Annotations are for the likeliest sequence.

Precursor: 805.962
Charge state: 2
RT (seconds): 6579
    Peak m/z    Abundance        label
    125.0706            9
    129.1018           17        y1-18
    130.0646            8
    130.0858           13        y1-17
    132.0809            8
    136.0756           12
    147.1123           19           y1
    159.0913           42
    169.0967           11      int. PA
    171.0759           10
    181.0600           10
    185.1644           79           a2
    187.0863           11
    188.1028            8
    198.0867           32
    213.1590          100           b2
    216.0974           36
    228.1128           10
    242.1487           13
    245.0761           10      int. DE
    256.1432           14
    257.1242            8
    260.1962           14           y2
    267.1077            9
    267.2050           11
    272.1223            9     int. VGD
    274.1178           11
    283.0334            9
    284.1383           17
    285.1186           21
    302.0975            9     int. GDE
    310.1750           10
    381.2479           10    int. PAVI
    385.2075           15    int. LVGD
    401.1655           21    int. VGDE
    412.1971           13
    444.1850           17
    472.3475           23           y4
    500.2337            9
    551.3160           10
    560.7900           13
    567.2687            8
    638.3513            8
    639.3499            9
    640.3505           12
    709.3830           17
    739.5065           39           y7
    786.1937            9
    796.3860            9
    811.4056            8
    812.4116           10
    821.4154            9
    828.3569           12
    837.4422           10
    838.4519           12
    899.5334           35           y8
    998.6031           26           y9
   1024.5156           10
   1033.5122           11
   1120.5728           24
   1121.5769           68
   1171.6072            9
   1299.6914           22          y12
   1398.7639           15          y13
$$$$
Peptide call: VLVGDEVC[Carbamidomethyl]PAVIVIK (confidence 0.99)
Modifications: carbamidomethylation on C8
Chemical formula: C73H127N17O21S
Protein match: allantoinase (zgc:103559, A0A671VRV0)
Protein positions: 28-42
Organism: Sparus aurata
Precursor neutral mass: 1609.909 Da
Probably co-isolated: QSSWPWQASLQYK, charge 2, m/z 804.89; its peaks: 216.0974 = b2 | 310.1750 = y2 | 551.3160 = y4 | 638.3513 = y5 | 709.3830 = y6 | 837.4422 = y7 | 1120.5728 = y9

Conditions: Sample organism: Sparus aurata. Sample conditions: material: liver; trial: net handling; time: 45 days. Protease: trypsin. The spectra were recorded on Q Exactive.